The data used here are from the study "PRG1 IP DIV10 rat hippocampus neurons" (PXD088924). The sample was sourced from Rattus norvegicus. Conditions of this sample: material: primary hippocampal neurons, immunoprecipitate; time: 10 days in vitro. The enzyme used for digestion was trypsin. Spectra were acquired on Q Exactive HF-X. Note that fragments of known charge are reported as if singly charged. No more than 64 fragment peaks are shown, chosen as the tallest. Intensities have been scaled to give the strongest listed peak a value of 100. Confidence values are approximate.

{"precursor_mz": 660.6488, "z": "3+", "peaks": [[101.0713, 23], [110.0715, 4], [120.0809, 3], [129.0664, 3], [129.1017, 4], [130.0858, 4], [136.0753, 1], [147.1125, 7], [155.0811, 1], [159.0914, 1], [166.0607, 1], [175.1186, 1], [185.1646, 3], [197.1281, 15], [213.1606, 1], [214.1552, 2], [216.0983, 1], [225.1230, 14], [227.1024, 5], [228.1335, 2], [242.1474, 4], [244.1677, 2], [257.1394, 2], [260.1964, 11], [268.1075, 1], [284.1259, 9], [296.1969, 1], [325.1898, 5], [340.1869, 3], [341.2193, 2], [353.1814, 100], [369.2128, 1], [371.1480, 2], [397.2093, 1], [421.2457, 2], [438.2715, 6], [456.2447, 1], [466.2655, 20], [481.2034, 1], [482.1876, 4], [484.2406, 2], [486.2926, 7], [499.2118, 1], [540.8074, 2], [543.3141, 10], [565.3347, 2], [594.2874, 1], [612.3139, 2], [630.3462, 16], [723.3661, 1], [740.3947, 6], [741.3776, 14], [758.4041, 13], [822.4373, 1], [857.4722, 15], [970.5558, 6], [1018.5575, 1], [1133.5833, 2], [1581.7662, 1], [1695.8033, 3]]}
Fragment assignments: y1 175.1186 | y8 1018.5575 | y9 1133.5833 | y12 1581.7662 | y13 1695.8033 | b4-H2O++ 284.1259 | a2 257.1394 | imm. H 110.0715 | imm. F 120.0809 | imm. Y 136.0753 | imm. W 159.0914
Likeliest peptide: FHNWFDDRAWYPLGR, probable
PTMs: none
Molecular formula: C95H122N26O22
Mass error: +0.9 ppm
Intensity explained: 8%
Bonds covered: 5 of 14
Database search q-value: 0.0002
Organism: Rattus norvegicus
Measured neutral mass: 1978.925 Da
Order taken from the database: F1-H2, W4-D6, R8-G14